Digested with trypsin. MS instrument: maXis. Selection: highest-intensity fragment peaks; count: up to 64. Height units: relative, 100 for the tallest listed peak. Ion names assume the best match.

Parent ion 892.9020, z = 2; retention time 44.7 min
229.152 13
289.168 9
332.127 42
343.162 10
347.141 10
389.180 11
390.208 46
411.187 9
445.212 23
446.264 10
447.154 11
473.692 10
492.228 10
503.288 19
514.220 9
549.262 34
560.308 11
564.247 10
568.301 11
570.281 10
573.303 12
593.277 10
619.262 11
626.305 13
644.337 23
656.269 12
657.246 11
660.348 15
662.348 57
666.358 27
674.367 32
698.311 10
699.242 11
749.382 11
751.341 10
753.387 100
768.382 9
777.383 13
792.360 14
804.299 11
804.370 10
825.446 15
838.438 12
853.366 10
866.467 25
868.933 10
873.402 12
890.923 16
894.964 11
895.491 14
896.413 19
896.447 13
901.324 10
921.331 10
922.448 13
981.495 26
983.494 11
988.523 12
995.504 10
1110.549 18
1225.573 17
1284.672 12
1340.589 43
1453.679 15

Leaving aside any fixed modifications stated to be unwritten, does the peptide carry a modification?
Nope.

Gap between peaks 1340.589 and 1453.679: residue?
The gap is 113.090, which matches leucine or isoleucine (L/I), residue mass 113.084.

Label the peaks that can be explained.
332.127 b3
390.208 y3
445.212 b4
503.288 y4
657.246 b6-H2O
666.358 y5
753.387 y6
804.299 b7
866.467 y7
901.324 b8-H2O
981.495 y8
1110.549 y9
1225.573 y10
1340.589 y11
1453.679 y12

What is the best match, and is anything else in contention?
AMEIDDEDISYITNR (confidence 95%)

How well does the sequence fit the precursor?
-2.2 ppm, based on a calculated m/z of 892.9040.

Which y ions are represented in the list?
y3, y4, y5, y6, y7, y8, y9, y10, y11 and y12.

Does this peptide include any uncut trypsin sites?
No missed cleavages.

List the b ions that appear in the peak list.
b3, b4 and b7.